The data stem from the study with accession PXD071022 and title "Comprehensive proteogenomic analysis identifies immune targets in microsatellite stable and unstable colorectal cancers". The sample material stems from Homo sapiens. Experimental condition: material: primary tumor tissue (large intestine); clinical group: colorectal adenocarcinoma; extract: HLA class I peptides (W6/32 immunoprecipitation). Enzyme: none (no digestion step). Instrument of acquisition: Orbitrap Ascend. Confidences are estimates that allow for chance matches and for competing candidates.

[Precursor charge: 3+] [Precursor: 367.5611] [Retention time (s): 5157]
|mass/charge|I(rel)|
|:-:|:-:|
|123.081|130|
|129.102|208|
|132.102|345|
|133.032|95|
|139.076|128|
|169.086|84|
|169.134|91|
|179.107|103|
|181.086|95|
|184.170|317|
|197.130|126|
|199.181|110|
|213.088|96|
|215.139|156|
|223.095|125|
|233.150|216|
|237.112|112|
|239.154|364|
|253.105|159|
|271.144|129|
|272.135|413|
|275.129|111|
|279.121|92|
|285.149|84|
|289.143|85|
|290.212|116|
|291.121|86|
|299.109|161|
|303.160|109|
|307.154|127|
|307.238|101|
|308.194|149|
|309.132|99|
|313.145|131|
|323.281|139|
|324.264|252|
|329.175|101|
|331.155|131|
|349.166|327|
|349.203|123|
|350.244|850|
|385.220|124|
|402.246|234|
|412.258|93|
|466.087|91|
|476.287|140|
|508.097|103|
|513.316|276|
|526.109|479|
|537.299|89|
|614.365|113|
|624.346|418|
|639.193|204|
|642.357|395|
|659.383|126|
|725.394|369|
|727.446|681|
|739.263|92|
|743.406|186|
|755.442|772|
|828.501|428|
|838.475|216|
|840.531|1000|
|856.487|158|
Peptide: RDLKEILTL
Probability: 0.99
Competing matches: n/a
PTMs: none
Formula: C49H89N13O15
Precursor mass error: +1.2 ppm
Backbone bonds with an ion: 7 of 8
From protein: DCC-interacting protein 13-alpha (APPL1, Q9UKG1)
Location: 121-129
Measured neutral mass: 1099.661 Da
Residues whose order the peaks leave open: R1-D2
Peaks accounted for:
132.102 y1+
215.139 y2-H2O+
233.150 y2+
272.135 b2+
385.220 b3+
476.287 b8-H2O++
513.316 b4+
614.365 a5+
624.346 b5-H2O+
642.357 b5+
727.446 a6+
755.442 b6+